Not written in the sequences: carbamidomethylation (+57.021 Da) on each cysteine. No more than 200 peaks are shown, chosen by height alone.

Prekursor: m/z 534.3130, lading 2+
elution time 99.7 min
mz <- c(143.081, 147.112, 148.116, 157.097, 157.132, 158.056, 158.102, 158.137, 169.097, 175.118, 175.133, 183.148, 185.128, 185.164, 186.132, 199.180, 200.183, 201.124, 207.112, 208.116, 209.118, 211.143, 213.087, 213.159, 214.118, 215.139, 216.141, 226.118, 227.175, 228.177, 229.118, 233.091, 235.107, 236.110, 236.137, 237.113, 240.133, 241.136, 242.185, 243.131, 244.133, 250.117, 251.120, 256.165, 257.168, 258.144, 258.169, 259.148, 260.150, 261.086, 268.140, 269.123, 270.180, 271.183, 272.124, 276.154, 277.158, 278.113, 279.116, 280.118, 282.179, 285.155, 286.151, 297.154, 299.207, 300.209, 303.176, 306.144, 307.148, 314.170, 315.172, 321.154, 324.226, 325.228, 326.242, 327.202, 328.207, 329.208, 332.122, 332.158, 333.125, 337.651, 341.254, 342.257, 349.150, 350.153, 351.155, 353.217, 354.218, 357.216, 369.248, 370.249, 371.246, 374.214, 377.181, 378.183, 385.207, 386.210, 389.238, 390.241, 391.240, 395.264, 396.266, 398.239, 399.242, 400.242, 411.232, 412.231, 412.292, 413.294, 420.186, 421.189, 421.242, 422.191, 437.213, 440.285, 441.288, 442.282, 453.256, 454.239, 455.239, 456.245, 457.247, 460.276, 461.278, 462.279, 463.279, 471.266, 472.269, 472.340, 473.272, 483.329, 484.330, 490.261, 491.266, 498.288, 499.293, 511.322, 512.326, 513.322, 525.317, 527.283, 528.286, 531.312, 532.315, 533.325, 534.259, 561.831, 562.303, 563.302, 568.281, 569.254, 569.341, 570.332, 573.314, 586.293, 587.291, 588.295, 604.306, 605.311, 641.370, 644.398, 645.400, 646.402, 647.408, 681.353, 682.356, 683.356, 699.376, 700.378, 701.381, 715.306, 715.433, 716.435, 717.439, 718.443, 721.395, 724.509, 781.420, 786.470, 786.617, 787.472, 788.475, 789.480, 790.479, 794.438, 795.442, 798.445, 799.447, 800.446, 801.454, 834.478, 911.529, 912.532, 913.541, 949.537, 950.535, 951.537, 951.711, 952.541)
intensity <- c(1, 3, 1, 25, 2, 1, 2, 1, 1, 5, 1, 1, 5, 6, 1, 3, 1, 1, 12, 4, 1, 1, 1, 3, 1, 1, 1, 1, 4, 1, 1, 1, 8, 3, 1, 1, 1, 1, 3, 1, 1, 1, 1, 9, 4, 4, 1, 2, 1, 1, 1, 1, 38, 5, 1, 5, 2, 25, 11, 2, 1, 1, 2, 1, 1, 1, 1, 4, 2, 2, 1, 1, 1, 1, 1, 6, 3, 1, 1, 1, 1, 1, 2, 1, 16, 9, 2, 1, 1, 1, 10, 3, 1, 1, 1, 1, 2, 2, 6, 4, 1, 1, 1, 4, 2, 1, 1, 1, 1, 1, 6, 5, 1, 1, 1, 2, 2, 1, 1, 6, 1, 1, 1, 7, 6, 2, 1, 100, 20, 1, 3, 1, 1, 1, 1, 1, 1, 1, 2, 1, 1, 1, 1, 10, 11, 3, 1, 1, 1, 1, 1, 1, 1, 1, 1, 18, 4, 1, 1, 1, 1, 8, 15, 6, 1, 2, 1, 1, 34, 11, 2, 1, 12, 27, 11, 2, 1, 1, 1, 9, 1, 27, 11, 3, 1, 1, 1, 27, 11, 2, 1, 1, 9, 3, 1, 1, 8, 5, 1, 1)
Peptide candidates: {"[+43.0058]-LLVLDPAQR": "99%"}
Mods: carbamylation on the N-terminus
Elemental formula: C47H82N14O14
Calculated monoisotopic mass: 1066.6135 Da
Mass error: -1.9 ppm
Bonds covered: 8 of 8
Protein match: Cyclin-dependent kinase 9 (CDK9, P50750)
Position in protein: 295-303
Taxon: Homo sapiens
Precursor neutral mass: 1066.611 Da
Marked peaks: y1 = 175.118, y2 = 303.176, y3 = 374.214, y4 = 471.266, y4²⁺ = 236.137, y5 = 586.293, y6 = 699.376, y7 = 798.445, y8 = 911.529, b1 = 157.097, b2 = 270.180, b3 = 369.248, y2-NH3 = 286.151, y4-H2O = 453.256, y4-NH3 = 454.239, y5-H2O = 568.281, y7-NH3 = 781.420, a2 = 242.185, a3 = 341.254, internal PA = 169.097, internal LV-CO = 185.164, internal LD-CO = 201.124, internal DP = 213.087, internal LV = 213.159, internal LD = 229.118, internal PAQ = 297.154, internal LVL = 326.242, b1 13C = 158.102, b2 13C = 271.183, a3 13C = 342.257, b3 13C = 370.249, y4-NH3 13C = 455.239, y4 13C = 472.269, y4 13C2 = 473.272, y5 13C = 587.291, y5 13C2 = 588.295, y6 13C = 700.378, y6 13C2 = 701.381, y7 13C = 799.447, y7 13C2 = 800.446, y7 13C3 = 801.454, y8 13C = 912.532, y8 13C2 = 913.541

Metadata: The sample was sourced from Homo sapiens. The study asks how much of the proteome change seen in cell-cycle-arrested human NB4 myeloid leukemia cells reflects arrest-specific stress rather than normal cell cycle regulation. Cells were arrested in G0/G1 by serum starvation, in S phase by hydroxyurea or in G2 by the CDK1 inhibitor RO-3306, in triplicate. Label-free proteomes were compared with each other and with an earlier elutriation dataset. Sample conditions: strain: NB4; material: cells; medium: RPMI-1640; method: label-free nanoLC-MS/MS, Q Exactive, Top10 HCD. Digestion enzyme: trypsin. For these spectra the fragmentation method was HCD.